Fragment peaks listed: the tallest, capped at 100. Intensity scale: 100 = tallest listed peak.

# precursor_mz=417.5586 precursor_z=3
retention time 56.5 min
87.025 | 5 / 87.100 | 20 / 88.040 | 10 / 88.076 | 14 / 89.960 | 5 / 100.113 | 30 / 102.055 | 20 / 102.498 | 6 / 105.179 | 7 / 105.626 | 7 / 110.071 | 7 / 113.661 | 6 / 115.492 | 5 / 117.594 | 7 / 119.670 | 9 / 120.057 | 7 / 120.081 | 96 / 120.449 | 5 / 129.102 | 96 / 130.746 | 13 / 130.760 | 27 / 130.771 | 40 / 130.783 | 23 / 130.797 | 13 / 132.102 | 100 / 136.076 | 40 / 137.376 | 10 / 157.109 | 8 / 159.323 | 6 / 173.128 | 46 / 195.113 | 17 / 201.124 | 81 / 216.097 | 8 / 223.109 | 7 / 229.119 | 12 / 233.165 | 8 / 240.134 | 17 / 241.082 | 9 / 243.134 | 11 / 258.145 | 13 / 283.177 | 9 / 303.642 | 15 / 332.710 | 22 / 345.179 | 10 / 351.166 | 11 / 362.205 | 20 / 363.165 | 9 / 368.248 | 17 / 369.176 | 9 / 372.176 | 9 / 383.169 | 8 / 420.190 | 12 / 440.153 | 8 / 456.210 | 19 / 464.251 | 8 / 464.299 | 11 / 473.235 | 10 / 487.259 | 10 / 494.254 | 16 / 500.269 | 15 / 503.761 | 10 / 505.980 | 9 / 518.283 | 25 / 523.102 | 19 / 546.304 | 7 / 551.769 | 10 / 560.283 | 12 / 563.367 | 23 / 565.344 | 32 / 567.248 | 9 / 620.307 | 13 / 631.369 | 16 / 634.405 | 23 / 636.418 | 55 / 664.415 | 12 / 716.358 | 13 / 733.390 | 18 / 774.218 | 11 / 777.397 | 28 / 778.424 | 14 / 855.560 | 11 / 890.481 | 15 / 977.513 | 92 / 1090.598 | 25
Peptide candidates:
#1 KESQFLKEEL (0.99)
Mods: none
Calculated monoisotopic mass: 1249.6554 Da
Cleavages seen: 6 of 9
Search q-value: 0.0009
Source protein: Catenin alpha-1 (CTNNA1, P35221)
Observed mass: 1249.654 Da
Marked peaks:
132.102	y1
518.283	y4
631.369	y5
778.424	y6
258.145	b2
345.179	b3
473.235	b4
620.307	b5
733.390	b6
560.283	b9²⁺
243.134	y2-H2O
372.176	y3-H2O
500.269	y4-H2O
240.134	b2-H2O
456.210	b4-NH3
716.358	b6-NH3
487.259	b8-NH3²⁺
551.769	b9-NH3²⁺
363.165	SQF internal
102.055	imm. E
120.081	imm. F

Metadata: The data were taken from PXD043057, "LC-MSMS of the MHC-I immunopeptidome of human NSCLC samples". Organism(s): Homo sapiens. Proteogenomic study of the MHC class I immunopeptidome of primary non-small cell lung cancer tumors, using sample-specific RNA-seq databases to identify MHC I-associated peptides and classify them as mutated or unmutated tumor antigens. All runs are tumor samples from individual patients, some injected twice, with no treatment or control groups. Conditions of this sample: material: lung tumor tissue; clinical group: non-small cell lung carcinoma; extract: MHC class I immunoprecipitation (W6/32), eluted peptides. Digestion: none; peptides measured without protease treatment. The data come from orbitrap.